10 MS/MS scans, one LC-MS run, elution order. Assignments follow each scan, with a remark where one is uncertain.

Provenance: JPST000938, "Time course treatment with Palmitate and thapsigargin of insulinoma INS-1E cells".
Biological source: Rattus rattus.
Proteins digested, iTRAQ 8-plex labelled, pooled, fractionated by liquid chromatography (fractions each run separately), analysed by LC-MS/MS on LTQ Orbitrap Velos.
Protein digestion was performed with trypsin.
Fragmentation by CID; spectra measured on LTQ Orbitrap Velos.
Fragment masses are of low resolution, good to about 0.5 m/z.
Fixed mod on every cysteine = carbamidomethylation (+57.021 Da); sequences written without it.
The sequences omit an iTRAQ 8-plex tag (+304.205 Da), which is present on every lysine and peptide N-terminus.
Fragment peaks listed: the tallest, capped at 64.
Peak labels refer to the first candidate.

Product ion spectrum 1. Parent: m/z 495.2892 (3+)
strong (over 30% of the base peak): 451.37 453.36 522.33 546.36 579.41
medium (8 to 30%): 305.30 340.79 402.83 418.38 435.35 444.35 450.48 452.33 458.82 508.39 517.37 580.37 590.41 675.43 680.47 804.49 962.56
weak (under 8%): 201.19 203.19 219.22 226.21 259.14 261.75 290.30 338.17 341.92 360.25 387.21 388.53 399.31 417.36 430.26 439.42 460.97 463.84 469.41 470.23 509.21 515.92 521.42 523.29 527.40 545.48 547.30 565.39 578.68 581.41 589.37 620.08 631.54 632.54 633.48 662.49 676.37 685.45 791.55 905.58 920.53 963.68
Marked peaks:
ion	m/z
y1^2+	226.21
y2^2+	261.75
y4^2+	340.79
b4^2+	402.83
b1	418.38
b5-H2O^2+	444.35
y1	451.37
y1 13C	452.33
b5^2+	453.36
b7-H2O^2+	508.39
b7^2+	517.37
y2	522.33
y2 13C	523.29
b2	546.36
b2 13C	547.30
y3	579.41
y3 13C	580.37
y4-H2O	662.49
b3	675.43
b3 13C	676.37
y4	680.47
y5-H2O	791.55
b4	804.49
b5	905.58
y6-H2O	920.53
b6	962.56
b6 13C	963.68
Assignment: LQEETGAK
Posterior probability: 90%
Competing matches: IEQETQK [5%]
Molecular formula: C50[13C]14H110N16[15N]2O21
Calculated mass: 1482.8503 Da
Bonds covered: 7 of 7
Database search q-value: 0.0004

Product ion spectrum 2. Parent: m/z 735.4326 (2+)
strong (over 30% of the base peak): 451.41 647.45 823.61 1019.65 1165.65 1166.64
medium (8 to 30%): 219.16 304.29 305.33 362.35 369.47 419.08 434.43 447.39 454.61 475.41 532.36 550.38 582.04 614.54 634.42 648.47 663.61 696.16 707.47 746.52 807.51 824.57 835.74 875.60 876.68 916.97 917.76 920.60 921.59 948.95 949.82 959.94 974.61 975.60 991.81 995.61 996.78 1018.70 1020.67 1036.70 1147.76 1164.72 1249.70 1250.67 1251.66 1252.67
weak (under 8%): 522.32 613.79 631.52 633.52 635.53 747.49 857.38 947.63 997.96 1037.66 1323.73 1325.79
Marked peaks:
ion	m/z
b1	362.35
y1-NH3	434.43
a2	447.39
y1	451.41
b2	475.41
b3	532.36
y2	550.38
b4	647.45
b4 13C	648.47
y3	663.61
b5	807.51
y4	823.61
y4 13C	824.57
b6	920.60
y6	995.61
y6 13C	996.78
b7	1019.65
b7 13C	1020.67
Assignment: GLGDCLVK
Posterior probability: 99%
Competing matches: none in contention
Molecular formula: C50[13C]14H112N16[15N]2O18S
Calculated mass: 1468.8533 Da
Bonds covered: 7 of 7
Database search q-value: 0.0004

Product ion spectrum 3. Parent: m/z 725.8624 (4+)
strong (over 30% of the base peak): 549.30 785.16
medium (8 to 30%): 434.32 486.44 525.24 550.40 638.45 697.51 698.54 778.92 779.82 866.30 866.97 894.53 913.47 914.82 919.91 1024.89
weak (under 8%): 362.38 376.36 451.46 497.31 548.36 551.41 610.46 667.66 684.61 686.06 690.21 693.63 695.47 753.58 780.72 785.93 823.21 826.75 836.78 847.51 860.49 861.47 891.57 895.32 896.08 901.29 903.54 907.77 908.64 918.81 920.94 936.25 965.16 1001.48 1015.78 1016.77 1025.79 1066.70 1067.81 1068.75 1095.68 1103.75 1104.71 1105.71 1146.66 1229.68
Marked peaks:
ion	m/z
b1	434.32
y5^2+	486.44
b2	549.30
b2 13C	550.40
b9^2+	698.54
y9^2+	753.58
y16-H2O^3+	778.92
b10^2+	779.82
y16^3+	785.16
y11^2+	891.57
y13^2+	1001.48
y7	1229.68
Assignment: EDHGRGYFEYIEENKYSR
Posterior probability: 98%
Competing matches: none in contention
Molecular formula: C115[13C]14H190N34[15N]2O40
Calculated mass: 2899.4350 Da
Bonds covered: 8 of 17
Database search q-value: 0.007

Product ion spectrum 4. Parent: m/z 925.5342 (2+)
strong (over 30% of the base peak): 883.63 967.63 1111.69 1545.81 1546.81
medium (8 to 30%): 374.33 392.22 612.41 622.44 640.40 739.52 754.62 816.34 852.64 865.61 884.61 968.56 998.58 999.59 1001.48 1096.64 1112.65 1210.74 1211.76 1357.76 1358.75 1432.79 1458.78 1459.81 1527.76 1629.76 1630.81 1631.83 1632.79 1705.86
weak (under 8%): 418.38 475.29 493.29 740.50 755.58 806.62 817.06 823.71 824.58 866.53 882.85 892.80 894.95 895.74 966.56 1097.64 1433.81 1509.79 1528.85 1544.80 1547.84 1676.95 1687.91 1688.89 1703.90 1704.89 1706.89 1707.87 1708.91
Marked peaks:
ion	m/z
b1	392.22
b2-H2O	475.29
b2	493.29
a3	612.41
b3-H2O	622.44
b3	640.40
b4	739.52
b4 13C	740.50
y3	754.62
y3 13C	755.58
a5	824.58
b5	852.64
y4-H2O	865.61
y4	883.63
y4 13C	884.61
b6	967.63
b6 13C	968.56
y5	998.58
y5 13C	999.59
b7	1096.64
b7 13C	1097.64
y6	1111.69
y6 13C	1112.65
y7	1210.74
y7 13C	1211.76
y8	1357.76
y8 13C	1358.75
y9	1458.78
y9 13C	1459.81
Assignment: STFVLDEFKR
Posterior probability: 99%
Competing matches: none in contention
Molecular formula: C71[13C]14H136N20[15N]2O23
Calculated mass: 1849.0559 Da
Bonds covered: 7 of 9
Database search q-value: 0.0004

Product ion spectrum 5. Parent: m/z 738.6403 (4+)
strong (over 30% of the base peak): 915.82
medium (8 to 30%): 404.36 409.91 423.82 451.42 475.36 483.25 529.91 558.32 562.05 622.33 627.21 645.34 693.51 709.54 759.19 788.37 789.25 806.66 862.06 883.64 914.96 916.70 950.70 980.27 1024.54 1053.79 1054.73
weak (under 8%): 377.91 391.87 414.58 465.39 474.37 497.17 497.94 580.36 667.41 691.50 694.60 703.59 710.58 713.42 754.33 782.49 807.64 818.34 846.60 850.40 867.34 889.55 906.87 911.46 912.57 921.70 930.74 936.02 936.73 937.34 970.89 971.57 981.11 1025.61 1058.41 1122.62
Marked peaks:
ion	m/z
b1	404.36
b5^2+	423.82
y1	451.42
b2	475.36
b7^2+	562.05
y2	580.36
b3	622.33
b4-H2O	691.50
y3	693.51
b4 or b10-H2O^2+	709.54
y9^2+	759.19
y4	806.66
y4 13C	807.64
b5	846.60
y12^2+	915.82
y5	921.70
y13^2+	980.27
y14^2+	1053.79
b7	1122.62
Assignment: VAM[+15.9949]SHFEPSEYIRYDLLEK
Posterior probability: 99%
Competing matches: none in contention
Molecular formula: C120[13C]14H207N31[15N]2O39S
Calculated mass: 2950.5360 Da
Bonds covered: 12 of 18
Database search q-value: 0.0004

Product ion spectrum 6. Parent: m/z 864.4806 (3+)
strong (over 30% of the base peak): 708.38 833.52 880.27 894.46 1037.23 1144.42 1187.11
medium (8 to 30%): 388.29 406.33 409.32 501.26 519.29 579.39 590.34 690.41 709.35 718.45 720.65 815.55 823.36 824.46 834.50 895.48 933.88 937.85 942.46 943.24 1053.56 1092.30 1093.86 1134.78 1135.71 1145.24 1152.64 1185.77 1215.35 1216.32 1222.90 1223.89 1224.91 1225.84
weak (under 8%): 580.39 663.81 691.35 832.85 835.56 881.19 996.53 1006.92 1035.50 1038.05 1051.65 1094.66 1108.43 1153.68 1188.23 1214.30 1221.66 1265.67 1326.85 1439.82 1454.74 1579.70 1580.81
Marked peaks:
ion	m/z
b1	406.33
y3	409.32
b2-H2O	501.26
b2	519.29
y5	579.39
y5 13C	580.39
b3	590.34
y9^2+	663.81
y6-H2O	690.41
y6	708.38
y6 13C	709.35
b4	718.45
y10^2+	720.65
b5-H2O	815.55
y7	823.36
y7 13C	824.46
b5	833.52
b5 13C	834.50
y13^2+	880.27
y8	894.46
y8 13C	895.48
y14^2+	937.85
b12^2+	942.46
b6	996.53
y16^2+	1037.23
b7	1053.56
b15^2+	1092.30
y17^2+	1093.86
b16^2+ or b8-NH3	1135.71
b8	1152.64
b8 13C	1153.68
b9	1265.67
y9	1326.85
y10	1439.82
Assignment: TIAQDYGVLKADEGISFR
Posterior probability: 99%
Competing matches: none in contention
Molecular formula: C102[13C]14H187N29[15N]2O35
Calculated mass: 2590.4216 Da
Bonds covered: 14 of 17
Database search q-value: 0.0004

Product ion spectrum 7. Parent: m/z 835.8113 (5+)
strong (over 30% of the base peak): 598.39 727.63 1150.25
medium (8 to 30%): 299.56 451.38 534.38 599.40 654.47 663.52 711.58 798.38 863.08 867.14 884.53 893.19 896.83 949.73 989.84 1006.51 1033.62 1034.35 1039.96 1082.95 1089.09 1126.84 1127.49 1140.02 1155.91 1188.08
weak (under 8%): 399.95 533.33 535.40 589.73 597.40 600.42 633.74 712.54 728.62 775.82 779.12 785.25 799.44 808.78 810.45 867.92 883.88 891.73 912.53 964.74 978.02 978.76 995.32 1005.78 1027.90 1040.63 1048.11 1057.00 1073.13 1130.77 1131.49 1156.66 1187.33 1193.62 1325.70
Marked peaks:
ion	m/z
y4^2+	399.95
y1	451.38
b6^2+	533.33
y2	598.39
y2 13C	599.40
b8^2+	663.52
y3	711.58
y3 13C	712.54
b9^2+	727.63
y4	798.38
y4 13C	799.44
b12^2+	893.19
y5	912.53
b13^2+	949.73
b14^2+	978.02
b26^3+	1126.84
y17^2+	1140.02
b27^3+	1155.91
b8	1325.70
Assignment: FRCPEALFQPSFLGM[+15.9949]ESCGIHETTFNSIM[+15.9949]K
Posterior probability: 99%
Competing matches: none in contention
Molecular formula: C170[13C]14H284N46[15N]2O54S4
Calculated mass: 4174.0246 Da
Bonds covered: 11 of 29
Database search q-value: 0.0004

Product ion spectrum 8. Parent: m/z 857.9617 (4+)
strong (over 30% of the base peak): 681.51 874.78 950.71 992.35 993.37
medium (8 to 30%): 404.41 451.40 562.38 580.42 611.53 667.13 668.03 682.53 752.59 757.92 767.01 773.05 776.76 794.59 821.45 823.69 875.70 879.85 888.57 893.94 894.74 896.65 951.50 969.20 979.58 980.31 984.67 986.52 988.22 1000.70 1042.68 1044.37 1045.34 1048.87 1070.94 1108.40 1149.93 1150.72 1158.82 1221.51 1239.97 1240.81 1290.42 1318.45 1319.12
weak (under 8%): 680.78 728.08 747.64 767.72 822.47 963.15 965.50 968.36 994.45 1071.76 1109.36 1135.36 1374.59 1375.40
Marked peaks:
ion	m/z
y1	451.40
y2	580.42
y3	681.51
y3 13C	682.53
b10^2+	776.76
y4	794.59
b12^2+	874.78
y6	950.71
b14^2+	979.58
b15^2+	1044.37
b16^2+	1108.40
b17-H2O^2+	1149.93
b17^2+	1158.82
b20^2+	1318.45
Assignment: GLFYFDNSFRPVPLEQTYVGITEK
Posterior probability: 98%
Competing matches: none in contention
Molecular formula: C147[13C]14H242N36[15N]2O44
Calculated mass: 3427.8278 Da
Bonds covered: 11 of 23
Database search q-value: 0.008

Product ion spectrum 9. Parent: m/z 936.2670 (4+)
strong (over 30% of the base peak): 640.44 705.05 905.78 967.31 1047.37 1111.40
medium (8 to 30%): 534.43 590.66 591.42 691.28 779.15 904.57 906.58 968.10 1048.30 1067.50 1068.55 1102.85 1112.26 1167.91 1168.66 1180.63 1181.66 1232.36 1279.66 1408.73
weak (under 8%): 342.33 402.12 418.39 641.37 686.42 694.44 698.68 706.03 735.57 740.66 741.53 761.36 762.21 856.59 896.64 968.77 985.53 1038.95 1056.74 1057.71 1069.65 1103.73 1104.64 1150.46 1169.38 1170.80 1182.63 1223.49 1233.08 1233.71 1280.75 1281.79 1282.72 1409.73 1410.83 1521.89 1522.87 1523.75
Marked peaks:
ion	m/z
b1	418.39
b6^2+	534.43
b8^2+	640.44
b3	694.44
b9^2+	705.05
y18^3+	779.15
b5	904.57
b12^2+	905.78
y15^2+	967.31
y16^2+	1047.37
b6	1067.50
b6 13C	1068.55
y17^2+	1111.40
y18^2+	1167.91
b7	1180.63
y19^2+	1232.36
b8	1279.66
b8 13C	1280.75
b9	1408.73
b9 13C	1409.73
b10	1521.89
b10 13C	1522.87
Assignment: LM[+15.9949]EPIYLVEIQCPEQVVGGIYGVLNRK
Posterior probability: 90%
Competing matches: none in contention
Molecular formula: C155[13C]14H277N41[15N]2O47S2
Calculated mass: 3741.0459 Da
Bonds covered: 10 of 26
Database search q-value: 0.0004

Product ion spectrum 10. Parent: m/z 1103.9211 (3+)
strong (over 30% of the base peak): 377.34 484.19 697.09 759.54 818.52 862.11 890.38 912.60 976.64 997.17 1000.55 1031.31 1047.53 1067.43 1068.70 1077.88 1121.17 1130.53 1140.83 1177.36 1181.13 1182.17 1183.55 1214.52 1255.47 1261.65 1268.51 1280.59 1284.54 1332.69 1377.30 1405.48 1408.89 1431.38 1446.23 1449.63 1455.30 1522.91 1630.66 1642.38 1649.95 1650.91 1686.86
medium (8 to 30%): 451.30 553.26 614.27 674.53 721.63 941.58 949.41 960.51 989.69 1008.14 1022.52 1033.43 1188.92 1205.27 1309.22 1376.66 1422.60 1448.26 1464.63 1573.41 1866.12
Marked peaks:
ion	m/z
y6	721.63
y10	1047.53
b6	1067.43
b21^2+	1376.66
b22^2+	1405.48
b9	1408.89
b11	1649.95
b11 13C	1650.91
Assignment: LM[+15.9949]EPIYLVEIQCPEQVVGGIYGVLNR
Posterior probability: 60%
Competing matches: none of these [40%]